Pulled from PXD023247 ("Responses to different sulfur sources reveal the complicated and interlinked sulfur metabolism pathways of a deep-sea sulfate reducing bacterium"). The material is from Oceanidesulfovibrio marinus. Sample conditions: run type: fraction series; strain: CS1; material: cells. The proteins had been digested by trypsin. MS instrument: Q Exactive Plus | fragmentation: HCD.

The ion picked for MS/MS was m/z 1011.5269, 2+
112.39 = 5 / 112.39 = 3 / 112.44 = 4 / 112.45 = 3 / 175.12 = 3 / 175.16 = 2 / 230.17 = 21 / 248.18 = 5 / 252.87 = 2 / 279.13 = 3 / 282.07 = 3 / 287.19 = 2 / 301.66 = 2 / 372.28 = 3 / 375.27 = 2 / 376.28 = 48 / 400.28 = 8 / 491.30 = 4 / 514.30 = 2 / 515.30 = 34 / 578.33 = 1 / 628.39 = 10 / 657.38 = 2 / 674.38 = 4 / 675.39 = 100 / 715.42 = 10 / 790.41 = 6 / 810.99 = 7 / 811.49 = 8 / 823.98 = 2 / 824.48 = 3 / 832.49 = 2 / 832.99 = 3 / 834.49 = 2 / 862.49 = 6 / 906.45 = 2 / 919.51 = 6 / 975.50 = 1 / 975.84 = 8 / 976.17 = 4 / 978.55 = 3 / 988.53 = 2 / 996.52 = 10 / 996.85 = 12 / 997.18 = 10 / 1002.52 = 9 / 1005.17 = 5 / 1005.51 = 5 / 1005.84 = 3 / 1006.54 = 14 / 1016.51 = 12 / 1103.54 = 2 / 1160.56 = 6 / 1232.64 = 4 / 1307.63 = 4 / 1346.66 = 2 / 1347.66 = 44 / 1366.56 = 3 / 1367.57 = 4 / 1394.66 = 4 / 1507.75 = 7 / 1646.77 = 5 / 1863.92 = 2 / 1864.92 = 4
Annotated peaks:
ion	m/z
y1 +K(tmt)	376.28
y2 +D	491.30
y3 +S	578.33
y4 +P	675.39
y5 +D	790.41
y7 +PE	1016.51
y8 +S	1103.54
y9 +G	1160.56
y10 +F	1307.63
y11 +S	1394.66
y12 +L	1507.75
b1 +(tmt)-G	287.19
b2 +I	400.28
b3 +D	515.30
b4 +L	628.39
b5 +S	715.42
b6 +F	862.49
b7 +G	919.51
b8 +S	1006.54
b10 +PE	1232.64
b11 +D	1347.66
b14 +PSD	1646.77
y4-H2O	657.38
b8-H2O	988.53
a2	372.28
a6	834.49
a8	978.55
prec-H2O++	1002.52
cleaved tag	230.17
Peptide call: (tmt)-GIDLSFGSPEDPSDK(tmt) (confident, 99%)
PTMs: a TMT 6/10/11-plex tag on the N-terminus and a TMT 6/10/11-plex tag on K15; Calculated monoisotopic mass: 2021.0359 Da; Precursor mass error: +1.7 ppm; Explained intensity: 73%; Bonds covered: 13 of 14; Protein: Beta-phosphoglucomutase (DQK91_13155, A0A6P1ZF19); Protein positions: 77-91; Taxon: Oceanidesulfovibrio marinus; Observed mass: 2021.039 Da; Order taken from the database: P9-E10